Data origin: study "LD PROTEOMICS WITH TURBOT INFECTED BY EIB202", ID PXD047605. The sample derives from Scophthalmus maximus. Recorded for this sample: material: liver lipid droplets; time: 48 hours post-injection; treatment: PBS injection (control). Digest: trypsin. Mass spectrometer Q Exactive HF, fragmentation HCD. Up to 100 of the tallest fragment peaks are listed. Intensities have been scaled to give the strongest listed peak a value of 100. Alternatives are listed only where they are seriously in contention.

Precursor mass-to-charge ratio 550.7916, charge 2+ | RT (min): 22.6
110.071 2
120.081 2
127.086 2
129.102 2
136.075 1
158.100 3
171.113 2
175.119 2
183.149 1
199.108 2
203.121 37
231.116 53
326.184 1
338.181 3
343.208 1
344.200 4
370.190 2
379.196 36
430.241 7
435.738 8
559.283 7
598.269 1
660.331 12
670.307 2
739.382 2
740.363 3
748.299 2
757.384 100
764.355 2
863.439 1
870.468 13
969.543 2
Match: MVIPTESPAR, secure
Formula: C47H81N13O15S; Calculated monoisotopic mass: 1099.5696 Da; Error: -0.8 ppm; Matched intensity: 91%; Cleavages seen: 8 of 9; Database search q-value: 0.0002; Residues the ladder does not order: P8-A9
Explained peaks: 175.12 = y1; 343.21 = y3; 430.24 = y4; 559.28 = y5; 660.33 = y6; 757.38 = y7; 379.20 = y7 2+; 870.47 = y8; 435.74 = y8 2+; 969.54 = y9; 231.12 = b2; 344.20 = b3; 370.19 = y7-H2O 2+; 740.36 = b7-H2O; 203.12 = a2; 171.11 = internal PT-CO; 199.11 = internal PT